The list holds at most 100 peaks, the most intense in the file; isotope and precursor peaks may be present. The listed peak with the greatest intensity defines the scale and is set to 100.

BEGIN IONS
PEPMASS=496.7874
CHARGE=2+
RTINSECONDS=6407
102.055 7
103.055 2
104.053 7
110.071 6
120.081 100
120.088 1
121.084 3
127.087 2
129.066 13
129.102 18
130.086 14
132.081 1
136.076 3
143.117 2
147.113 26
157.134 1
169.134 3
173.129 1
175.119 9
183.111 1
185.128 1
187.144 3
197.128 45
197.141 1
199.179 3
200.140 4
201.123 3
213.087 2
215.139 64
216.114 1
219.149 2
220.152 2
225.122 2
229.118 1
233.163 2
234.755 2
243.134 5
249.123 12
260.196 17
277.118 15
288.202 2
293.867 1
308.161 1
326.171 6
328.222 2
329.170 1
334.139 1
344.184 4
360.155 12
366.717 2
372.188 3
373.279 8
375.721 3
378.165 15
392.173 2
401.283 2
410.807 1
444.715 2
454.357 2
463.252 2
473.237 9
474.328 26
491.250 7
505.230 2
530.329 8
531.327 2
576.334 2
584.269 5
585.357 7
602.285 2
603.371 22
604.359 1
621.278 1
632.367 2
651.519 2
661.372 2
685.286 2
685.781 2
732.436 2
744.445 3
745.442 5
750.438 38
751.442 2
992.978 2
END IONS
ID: EIFETLIK - 0.99
Theoretical neutral mass: 991.5590 Da | Precursor error: +1.3 ppm | Intensity explained: 70% | Cleavages seen: 6 of 7 | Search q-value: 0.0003 | Source protein: Glutamine--fructose-6-phosphate aminotransferase [isomerizing] 2 (GFPT2, O94808) | Protein positions: 18-25
Ion assignments:
y1 147.113
y2 260.196
y3 373.279
y4 474.328
y5 603.371
y6 750.438
y6^2 375.721
b2 243.134
y1-18 129.102
y1-17 130.086
y5-18 585.357
y6-18^2 366.717
b2-18 225.122
b3-18 372.188
b5-18 602.285
a1 102.055
a2 215.139
internal FE-28 249.123
internal FE 277.118
internal ETL-18 326.171
internal TLI 328.222
internal ETL 344.184
internal FET-18 360.155
internal FET 378.165
internal IFET 491.250
imm. F 120.081
imm. F isotope 121.084
y6 isotope 751.442

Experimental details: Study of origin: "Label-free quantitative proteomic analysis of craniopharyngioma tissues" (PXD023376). Material from Homo sapiens was analysed. Sample details: material: tumor tissue; clinical group: adamantinomatous craniopharyngioma. The digest was prepared with trypsin. Spectra were recorded on Q Exactive Plus using HCD fragmentation.